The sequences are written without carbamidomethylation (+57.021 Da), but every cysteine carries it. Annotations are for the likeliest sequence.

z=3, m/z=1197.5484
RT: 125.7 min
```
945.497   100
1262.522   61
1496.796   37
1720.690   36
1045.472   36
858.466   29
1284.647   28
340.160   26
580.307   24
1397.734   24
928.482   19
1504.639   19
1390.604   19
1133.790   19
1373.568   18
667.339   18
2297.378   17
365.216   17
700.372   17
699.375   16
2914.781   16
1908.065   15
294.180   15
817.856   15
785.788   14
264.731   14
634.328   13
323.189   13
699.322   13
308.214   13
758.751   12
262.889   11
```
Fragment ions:
y2 +FK: 294.180
y3 +A: 365.216
y5 +TN: 580.307
y10: 1045.472
y12 +GC: 1262.522
y14 +NQ: 1504.639
y16 +SE: 1720.690
b8: 858.466
b9 +S: 945.497
b12 +PQN: 1284.647
b13 +L: 1397.734
b13++: 699.375
b14 +V: 1496.796
y13-NH3: 1373.568
int(PQN): 340.160
int(PQNLVD): 667.339
Leading candidate: TTGTLRDLSPQNLVDCVSENQGCGGGYMTNAFK, probability 90%
Monoisotopic mass: 3589.6236 Da; Error: -0.1 ppm; Share of listed intensity explained: 68%; Protein: Cathepsin K (CTSK, A0A671VMA2); Protein positions: 156-188; Organism: Sparus aurata; Measured neutral mass: 3589.623 Da; Order not shown by the fragments: T1-L8, P10-N12, D15-V17, S18-E19, N20-Q21, G22-C23, G24-M28, T29-N30, F32-K33

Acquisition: The biological source of the sample is Sparus aurata. The sample: material: skin mucus; treatment: hypoxia. The digest was prepared with trypsin. Instrument of acquisition: Q Exactive.